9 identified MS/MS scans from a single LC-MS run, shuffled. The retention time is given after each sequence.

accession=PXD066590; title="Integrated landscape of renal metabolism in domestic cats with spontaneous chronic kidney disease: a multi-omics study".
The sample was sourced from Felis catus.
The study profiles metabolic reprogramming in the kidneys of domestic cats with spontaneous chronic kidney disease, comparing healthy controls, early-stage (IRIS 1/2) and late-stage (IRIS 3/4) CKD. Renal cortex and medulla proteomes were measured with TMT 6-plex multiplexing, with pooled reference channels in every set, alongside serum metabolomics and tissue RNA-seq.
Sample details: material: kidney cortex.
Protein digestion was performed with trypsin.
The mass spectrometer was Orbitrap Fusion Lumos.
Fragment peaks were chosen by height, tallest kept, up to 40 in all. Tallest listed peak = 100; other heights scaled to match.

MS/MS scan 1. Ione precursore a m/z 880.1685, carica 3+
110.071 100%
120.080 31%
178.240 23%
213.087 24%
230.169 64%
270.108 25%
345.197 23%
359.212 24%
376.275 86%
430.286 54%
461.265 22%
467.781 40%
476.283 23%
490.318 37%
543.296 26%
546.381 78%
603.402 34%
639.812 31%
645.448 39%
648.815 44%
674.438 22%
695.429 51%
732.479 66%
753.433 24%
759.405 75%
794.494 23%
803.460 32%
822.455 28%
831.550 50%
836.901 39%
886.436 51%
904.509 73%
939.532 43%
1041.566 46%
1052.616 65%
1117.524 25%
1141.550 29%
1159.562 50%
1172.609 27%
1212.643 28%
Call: (tmt)-DPTPLSVLC(cam)GPDVQVVSVGIK(tmt)
Reliability: 99%
Ion assignments:
- 230.169: tag ion
- 270.108: GPD internal
- 345.197: b(1)
- 376.275: y(1)
- 543.296: b(3)
- 546.381: y(3)
- 645.448: y(4)
- 732.479: y(5)
- 753.433: b(5)
- 822.455: b(6)-H2O
- 831.550: y(6)
- 939.532: b(7)
- 1052.616: b(8)
- 1212.643: b(9)
Recorded at 152.8 min

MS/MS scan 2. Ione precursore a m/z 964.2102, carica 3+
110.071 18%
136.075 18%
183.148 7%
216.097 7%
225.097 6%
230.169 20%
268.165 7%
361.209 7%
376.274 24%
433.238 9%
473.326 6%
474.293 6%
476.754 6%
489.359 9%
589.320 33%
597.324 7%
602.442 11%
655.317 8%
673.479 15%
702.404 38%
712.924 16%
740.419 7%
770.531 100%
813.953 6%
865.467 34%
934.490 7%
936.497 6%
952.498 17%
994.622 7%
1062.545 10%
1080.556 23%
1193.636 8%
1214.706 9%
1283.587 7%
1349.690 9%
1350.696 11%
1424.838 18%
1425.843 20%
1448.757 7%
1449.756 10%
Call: (tmt)-MLDLYSQISSVPIGYSHPALLK(tmt)
Reliability: 99%
Ion assignments:
- 110.071: imm. H
- 136.075: imm. Y
- 216.097: SQ internal
- 225.097: SH internal
- 230.169: tag ion
- 268.165: PIG internal
- 361.209: b(1)
- 376.274: y(1)
- 474.293: b(2)
- 489.359: y(2)
- 589.320: b(3)
- 602.442: y(3)
- 655.317: PIGYSH internal
- 673.479: y(4)
- 702.404: b(4)
- 712.924: y(11)++
- 770.531: y(5)
- 865.467: b(5)
- 934.490: b(6)-H2O
- 952.498: b(6)
- 994.622: y(7)
- 1062.545: b(7)-H2O
- 1080.556: b(7)
- 1193.636: b(8)
- 1214.706: y(9)
- 1349.690: b(10)-H2O
- 1350.696: b(10)-H2O isotope
- 1424.838: y(11)
- 1425.843: y(11) isotope
- 1448.757: b(11)-H2O
- 1449.756: b(11)-NH3
Recorded at 150.5 min

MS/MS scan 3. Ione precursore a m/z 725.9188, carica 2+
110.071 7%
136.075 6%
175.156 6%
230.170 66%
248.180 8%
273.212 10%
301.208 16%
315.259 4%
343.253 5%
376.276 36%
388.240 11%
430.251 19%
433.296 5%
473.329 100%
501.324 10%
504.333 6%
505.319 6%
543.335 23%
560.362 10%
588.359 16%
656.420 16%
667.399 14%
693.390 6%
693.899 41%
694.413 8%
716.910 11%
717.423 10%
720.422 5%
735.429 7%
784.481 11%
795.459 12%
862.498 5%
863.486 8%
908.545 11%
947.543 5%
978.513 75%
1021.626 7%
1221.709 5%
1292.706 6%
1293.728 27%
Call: (tmt)-ASLSFQDPK(tmt)
Reliability: 99%
Ion assignments:
- 230.170: tag ion
- 273.212: a(1)
- 301.208: b(1)
- 376.276: y(1)
- 388.240: b(2)
- 473.329: y(2)
- 501.324: b(3)
- 560.362: a(4)
- 588.359: b(4)
- 716.910: prec-H2O++
- 735.429: b(5)
- 863.486: b(6)
- 978.513: b(7)
Another precursor seems to contribute: (tmt)-AELIQYQK(tmt) (2+, m/z 725.94): b(2) 430.251, y(2) 504.333, b(3) 543.335, b(4) 656.420, y(3) 667.399, b(5) 784.481, y(4) 795.459, y(5) 908.545, b(6) 947.543, y(6) 1021.626
Recorded at 73.9 min

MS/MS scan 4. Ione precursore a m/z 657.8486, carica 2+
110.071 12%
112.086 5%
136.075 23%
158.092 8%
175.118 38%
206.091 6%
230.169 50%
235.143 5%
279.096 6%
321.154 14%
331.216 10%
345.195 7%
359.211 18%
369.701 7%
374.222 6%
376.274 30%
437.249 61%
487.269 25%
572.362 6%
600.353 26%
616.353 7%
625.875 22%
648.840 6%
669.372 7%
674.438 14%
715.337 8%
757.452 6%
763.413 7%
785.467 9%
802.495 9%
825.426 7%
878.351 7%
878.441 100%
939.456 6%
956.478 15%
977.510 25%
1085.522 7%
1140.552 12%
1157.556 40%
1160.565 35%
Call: (tmt)-EQIYDVYR
Reliability: 99%
Ion assignments:
- 112.086: imm. R-NH3
- 136.075: imm. Y
- 158.092: y(1)-NH3
- 175.118: y(1)
- 230.169: tag ion
- 279.096: YD internal
- 321.154: y(2)-NH3
- 331.216: a(1)
- 359.211: b(1)
- 437.249: y(3)
- 487.269: b(2)
- 572.362: a(3)
- 600.353: b(3)
- 648.840: prec-H2O++
- 715.337: y(5)
- 763.413: b(4)
- 878.441: b(5)
- 939.456: y(7)-NH3
- 956.478: y(7)
- 977.510: b(6)
Recorded at 61.4 min

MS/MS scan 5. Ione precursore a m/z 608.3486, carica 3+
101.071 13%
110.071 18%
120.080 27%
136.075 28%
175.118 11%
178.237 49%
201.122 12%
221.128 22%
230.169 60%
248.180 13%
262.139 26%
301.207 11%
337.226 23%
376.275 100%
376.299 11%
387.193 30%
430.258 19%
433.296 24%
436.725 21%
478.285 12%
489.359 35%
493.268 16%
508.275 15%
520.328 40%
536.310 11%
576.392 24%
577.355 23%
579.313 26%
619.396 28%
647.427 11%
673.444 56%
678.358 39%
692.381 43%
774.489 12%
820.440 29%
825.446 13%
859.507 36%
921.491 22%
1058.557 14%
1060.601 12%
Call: (tmt)-FTVDQTQTPSLK(tmt)
Reliability: 99%
Ion assignments:
- 101.071: imm. Q
- 120.080: imm. F
- 230.169: tag ion
- 337.226: y(4)++
- 376.275: y(1)
- 478.285: b(2)
- 489.359: y(2)
- 576.392: y(3)
- 577.355: b(3)
- 673.444: y(4)
- 692.381: b(4)
- 774.489: y(5)
- 820.440: b(5)
- 921.491: b(6)
Recorded at 102.6 min

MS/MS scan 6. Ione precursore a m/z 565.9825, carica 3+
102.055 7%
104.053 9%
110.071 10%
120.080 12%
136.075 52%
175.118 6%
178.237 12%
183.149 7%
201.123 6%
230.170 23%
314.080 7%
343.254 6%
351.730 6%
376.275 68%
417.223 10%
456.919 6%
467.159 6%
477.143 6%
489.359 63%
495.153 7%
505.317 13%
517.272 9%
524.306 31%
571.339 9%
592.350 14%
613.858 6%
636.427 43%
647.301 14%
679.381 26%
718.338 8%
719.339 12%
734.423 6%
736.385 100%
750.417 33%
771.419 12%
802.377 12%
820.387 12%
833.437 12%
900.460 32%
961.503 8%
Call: (tmt)-FFPDPIASSEK(tmt)
Reliability: 99%
Ion assignments:
- 102.055: imm. E
- 120.080: imm. F
- 230.170: tag ion
- 376.275: y(1)
- 505.317: y(2)
- 524.306: b(2)
- 592.350: y(3)
- 679.381: y(4)
- 736.385: b(4)
- 750.417: y(5)
- 833.437: b(5)
Recorded at 132.3 min

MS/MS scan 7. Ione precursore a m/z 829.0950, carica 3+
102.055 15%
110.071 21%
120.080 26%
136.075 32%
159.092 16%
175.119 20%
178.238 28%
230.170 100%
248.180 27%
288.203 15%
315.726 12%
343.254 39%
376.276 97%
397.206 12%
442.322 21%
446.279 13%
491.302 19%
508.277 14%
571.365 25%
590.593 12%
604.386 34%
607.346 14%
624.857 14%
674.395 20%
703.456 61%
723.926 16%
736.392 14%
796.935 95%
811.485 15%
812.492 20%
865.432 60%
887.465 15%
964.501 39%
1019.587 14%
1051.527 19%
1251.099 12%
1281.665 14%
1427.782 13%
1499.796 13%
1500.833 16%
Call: (tmt)-MFVEEVSTGQEC(cam)GVVLDK(tmt)
Reliability: 99%
Ion assignments:
- 102.055: imm. E
- 120.080: imm. F
- 230.170: tag ion
- 376.276: y(1)
- 491.302: y(2)
- 508.277: b(2)
- 604.386: y(3)
- 607.346: b(3)
- 703.456: y(4)
- 736.392: b(4)
- 865.432: b(5)
- 964.501: b(6)
- 1051.527: b(7)
Recorded at 136.9 min

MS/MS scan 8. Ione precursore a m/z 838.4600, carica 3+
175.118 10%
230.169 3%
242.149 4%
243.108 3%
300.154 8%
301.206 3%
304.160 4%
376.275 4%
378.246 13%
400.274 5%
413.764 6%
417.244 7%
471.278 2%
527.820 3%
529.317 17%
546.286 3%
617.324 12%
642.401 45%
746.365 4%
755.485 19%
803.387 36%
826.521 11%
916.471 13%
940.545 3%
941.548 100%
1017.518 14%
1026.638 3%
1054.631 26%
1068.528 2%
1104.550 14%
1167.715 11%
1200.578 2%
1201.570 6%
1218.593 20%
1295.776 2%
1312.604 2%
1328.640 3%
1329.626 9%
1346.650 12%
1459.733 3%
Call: (tmt)-AVEILADIIQNSTLGEAEIER
Reliability: 99%
Ion assignments:
- 175.118: y(1)
- 230.169: tag ion
- 242.149: IQ internal
- 243.108: QN internal
- 300.154: LAD internal
- 301.206: b(1)
- 304.160: y(2)
- 400.274: b(2)
- 417.244: y(3)
- 529.317: b(3)
- 546.286: y(4)
- 617.324: y(5)
- 642.401: b(4)
- 746.365: y(6)
- 755.485: b(5)
- 803.387: y(7)
- 826.521: b(6)
- 916.471: y(8)
- 941.548: b(7)
- 1017.518: y(9)
- 1026.638: a(8)
- 1054.631: b(8)
- 1104.550: y(10)
- 1167.715: b(9)
- 1200.578: y(11)-H2O
- 1201.570: y(11)-NH3
- 1218.593: y(11)
- 1295.776: b(10)
- 1328.640: y(12)-H2O
- 1329.626: y(12)-NH3
- 1346.650: y(12)
- 1459.733: y(13)
Recorded at 166.3 min

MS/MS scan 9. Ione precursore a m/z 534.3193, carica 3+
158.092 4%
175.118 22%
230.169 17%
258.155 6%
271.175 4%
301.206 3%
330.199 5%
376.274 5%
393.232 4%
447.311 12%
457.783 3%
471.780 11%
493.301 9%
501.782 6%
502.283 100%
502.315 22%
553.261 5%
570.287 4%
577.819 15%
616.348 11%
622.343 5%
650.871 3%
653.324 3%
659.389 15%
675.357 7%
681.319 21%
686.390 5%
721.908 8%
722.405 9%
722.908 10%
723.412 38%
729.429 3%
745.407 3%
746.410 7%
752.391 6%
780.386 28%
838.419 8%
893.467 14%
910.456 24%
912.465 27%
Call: (tmt)-AVSELGRPDAK(tmt)
Reliability: 99%
Ion assignments:
- 230.169: tag ion
- 301.206: b(1)
- 330.199: y(4)++
- 376.274: y(1)
- 447.311: y(2)
- 471.780: b(7)++
- 493.301: y(7)++
- 577.819: b(9)++
- 616.348: b(4)
- 650.871: y(10)++
- 659.389: y(4)
- 729.429: b(5)
Recorded at 31.9 min